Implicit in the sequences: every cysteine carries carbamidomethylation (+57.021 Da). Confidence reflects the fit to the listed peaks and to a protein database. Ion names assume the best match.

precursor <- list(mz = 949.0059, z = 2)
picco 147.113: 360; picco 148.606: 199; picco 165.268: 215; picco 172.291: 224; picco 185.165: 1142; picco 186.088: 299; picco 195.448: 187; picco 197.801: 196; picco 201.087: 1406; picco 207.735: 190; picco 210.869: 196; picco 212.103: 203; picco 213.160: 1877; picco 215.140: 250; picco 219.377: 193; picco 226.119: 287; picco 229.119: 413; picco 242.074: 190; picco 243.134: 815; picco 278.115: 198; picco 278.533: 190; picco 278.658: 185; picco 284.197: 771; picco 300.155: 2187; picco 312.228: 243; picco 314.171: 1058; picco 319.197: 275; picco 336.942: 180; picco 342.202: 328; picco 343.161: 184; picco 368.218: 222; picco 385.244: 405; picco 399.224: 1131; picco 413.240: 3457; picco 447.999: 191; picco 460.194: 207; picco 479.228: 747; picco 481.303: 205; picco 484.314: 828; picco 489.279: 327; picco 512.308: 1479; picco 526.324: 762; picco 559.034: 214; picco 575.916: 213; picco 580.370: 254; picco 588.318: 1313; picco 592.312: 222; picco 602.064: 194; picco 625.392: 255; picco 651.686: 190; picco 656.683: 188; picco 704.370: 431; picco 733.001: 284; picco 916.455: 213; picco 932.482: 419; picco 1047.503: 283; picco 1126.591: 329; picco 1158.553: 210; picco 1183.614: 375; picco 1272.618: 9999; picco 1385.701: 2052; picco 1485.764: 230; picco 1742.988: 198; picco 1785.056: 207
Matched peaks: 489.279 y4, 704.370 y6, 932.482 y8, 1047.503 y9, 1272.618 y11, 1385.701 y12, 213.160 b2, 284.197 b3, 413.240 b4, 512.308 b5, 625.392 b6, 185.165 a2, 385.244 a4, 484.314 a5, 201.087 internal AE, 226.119 internal PQ, 229.119 internal EV, 300.155 internal AEV, 314.171 internal IAE, 342.202 internal EVL
Interpretation: VIAEVLPQDEVSQVQSR - very strong
Molecular formula: C81H137N23O29
Share of listed intensity explained: 69%

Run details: Digestion protease: trypsin. Run on Q Exactive.